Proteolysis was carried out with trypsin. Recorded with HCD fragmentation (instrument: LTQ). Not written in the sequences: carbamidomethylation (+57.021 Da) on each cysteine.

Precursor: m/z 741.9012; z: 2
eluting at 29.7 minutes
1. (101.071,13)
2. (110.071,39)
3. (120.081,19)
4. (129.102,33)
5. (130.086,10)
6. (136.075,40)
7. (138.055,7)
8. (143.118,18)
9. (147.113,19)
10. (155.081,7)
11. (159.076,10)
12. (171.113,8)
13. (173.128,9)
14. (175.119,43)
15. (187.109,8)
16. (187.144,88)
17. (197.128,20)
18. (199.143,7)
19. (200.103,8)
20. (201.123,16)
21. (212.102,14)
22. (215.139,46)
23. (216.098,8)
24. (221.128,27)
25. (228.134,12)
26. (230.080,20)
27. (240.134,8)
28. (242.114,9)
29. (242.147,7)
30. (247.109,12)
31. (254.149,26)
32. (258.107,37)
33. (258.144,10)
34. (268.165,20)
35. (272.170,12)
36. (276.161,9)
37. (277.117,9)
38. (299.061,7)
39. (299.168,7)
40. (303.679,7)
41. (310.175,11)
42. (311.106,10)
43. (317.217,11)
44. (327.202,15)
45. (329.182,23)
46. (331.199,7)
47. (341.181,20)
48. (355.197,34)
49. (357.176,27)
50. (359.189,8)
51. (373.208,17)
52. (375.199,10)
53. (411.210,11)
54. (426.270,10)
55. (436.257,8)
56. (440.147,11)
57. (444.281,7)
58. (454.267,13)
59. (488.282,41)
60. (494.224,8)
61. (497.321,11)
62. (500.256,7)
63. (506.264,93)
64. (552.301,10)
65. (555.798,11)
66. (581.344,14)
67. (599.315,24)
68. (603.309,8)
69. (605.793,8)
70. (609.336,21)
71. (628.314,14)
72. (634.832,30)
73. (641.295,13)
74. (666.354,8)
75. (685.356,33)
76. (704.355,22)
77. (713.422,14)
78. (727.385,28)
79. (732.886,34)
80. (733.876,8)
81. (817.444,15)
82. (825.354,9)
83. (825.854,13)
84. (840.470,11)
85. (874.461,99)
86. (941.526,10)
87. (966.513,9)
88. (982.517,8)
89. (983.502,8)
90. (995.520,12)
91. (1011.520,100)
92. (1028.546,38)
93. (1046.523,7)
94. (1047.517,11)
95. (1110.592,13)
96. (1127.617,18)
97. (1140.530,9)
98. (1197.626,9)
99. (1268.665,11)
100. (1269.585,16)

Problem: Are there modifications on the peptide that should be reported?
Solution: Negative.

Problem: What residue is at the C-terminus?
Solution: R (arginine).

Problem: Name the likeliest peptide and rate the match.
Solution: ITASVHGLTDIAER (prob. 0.99)

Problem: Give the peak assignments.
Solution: 1011.52 -> y9, 874.46 -> y8, 506.26 -> y9^2+, 187.14 -> a2, 215.14 -> b2, 175.12 -> y1, 488.28 -> y4, 110.07 -> imm H, 355.20 -> b4-18, 685.36 -> y13^2+, 634.83 -> y12^2+, 599.32 -> y11^2+, 704.36 -> y6, 609.34 -> b6, 268.17 -> b3-18, 197.13 -> b2-18, 143.12 -> int(GL-28), 373.21 -> b4, 817.44 -> y7, 581.34 -> a6, 454.27 -> b5-18, 1110.59 -> y10, 995.52 -> b10, 555.80 -> y10^2+, 1268.67 -> y12, 258.14 -> int(ASV), 159.08 -> int(AS), 375.20 -> y3, 1197.63 -> y11, 240.13 -> int(ASV-18), 666.35 -> b7, 171.11 -> int(GL), 187.11 -> int(SV), 359.19 -> int(TASV), 603.31 -> y5

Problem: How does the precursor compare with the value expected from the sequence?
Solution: The theoretical m/z is 741.8992, which gives an error of +2.7 ppm.

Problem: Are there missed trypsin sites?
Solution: None.

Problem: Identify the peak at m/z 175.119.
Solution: What appears at m/z 175.119 is y1, namely the last residue (R), charge 1+.